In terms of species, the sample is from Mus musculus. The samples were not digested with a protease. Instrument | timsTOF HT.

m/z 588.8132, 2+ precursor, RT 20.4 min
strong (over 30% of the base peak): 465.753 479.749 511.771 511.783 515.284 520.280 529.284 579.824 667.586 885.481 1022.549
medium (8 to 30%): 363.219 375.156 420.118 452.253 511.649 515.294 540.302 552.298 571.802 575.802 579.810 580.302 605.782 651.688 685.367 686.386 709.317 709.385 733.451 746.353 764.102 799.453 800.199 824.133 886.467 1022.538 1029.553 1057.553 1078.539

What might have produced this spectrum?
GPHSLRYFVT
Probability: 0.99

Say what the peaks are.
ion	m/z
b8++	479.749
y8++	511.771
b9-H2O++	520.280
b9++	529.284
precursor-H2O++	579.810
precursor-NH3++	580.302
y5	685.367
y7	885.481
y8	1022.538
b9	1057.553

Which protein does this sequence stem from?
H-2 class I histocompatibility antigen, D-P alpha chain (H2-D1, P14427), residues 22 to 31; number of other genes with the same peptide: 4.